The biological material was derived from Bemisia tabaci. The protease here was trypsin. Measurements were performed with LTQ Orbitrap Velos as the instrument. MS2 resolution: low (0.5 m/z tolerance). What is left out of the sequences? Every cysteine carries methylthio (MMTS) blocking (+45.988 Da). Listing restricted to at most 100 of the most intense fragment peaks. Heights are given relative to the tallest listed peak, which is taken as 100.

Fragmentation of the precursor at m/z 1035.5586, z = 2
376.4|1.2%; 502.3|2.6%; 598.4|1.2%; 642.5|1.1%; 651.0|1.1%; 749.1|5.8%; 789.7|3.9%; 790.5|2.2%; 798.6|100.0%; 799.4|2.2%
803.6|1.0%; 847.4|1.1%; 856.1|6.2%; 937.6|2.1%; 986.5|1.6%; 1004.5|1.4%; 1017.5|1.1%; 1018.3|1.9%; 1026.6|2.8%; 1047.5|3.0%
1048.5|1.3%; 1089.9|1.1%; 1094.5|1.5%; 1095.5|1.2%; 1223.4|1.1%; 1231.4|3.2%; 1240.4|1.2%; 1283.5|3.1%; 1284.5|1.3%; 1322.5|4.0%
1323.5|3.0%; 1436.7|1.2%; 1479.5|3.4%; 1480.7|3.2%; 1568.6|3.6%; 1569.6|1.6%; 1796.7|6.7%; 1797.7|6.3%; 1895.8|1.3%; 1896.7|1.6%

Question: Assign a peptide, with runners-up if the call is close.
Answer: VPYDVPVPRPYVGEVEVR 99%

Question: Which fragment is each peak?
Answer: 502.3 [y4] | 749.1 [y13++] | 798.6 [y14++] | 856.1 [y15++] | 937.6 [y16++] | 1026.6 [precursor-H2O++] | 1047.5 [y9] | 1048.5 [y9 iso1] | 1479.5 [y13-NH3] | 1480.7 [y13-NH3 iso1] | 1568.6 [b14] | 1569.6 [b14 iso1] | 1796.7 [b16] | 1797.7 [b16 iso1] | 1895.8 [b17] | 1896.7 [b17 iso1]